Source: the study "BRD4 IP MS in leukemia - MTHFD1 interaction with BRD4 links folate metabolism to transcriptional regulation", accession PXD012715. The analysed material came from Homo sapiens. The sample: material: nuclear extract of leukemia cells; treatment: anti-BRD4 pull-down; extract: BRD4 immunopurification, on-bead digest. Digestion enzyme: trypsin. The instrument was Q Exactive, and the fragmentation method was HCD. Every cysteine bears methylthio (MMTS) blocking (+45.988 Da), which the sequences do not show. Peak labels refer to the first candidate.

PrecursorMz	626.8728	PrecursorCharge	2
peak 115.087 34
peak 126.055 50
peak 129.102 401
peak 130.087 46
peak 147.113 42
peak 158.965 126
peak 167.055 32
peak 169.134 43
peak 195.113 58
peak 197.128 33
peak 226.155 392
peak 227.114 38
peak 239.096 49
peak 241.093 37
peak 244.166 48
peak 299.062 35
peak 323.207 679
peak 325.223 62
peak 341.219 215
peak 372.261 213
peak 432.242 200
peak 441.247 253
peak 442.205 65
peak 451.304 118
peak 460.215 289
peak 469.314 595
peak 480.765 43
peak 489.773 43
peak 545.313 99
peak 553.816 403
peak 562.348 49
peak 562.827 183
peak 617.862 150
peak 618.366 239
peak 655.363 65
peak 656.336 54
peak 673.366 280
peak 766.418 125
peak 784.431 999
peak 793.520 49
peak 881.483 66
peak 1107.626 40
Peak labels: 784.431: b7 | 323.207: int KPP | 469.314: y4 | 553.816: b10(2+) | 129.102: y1-H2O | 226.155: int KP | 460.215: b4 | 441.247: b8(2+) | 372.261: y3 | 432.242: b8-H2O(2+) | 617.862: p-H2O(2+) | 766.418: b7-H2O | 451.304: y4-H2O | 881.483: b8 | 442.205: b4-H2O | 325.223: int PVK | 195.113: int PP | 656.336: b6 | 562.348: y10(2+) | 793.520: y7 | 130.087: y1-NH3 | 480.765: b9-H2O(2+) | 169.134: int PV-CO | 489.773: b9(2+) | 147.113: y1 | 197.128: int PV
Best candidate: ESSRPVKPPKK
P(correct): 0.99
Modifications: none
Precursor mass error: +0.9 ppm
Bonds covered: 7 of 10
From protein: Bromodomain-containing protein 4 (BRD4, O60885)
Taxon: Homo sapiens
Measured neutral mass: 1251.731 Da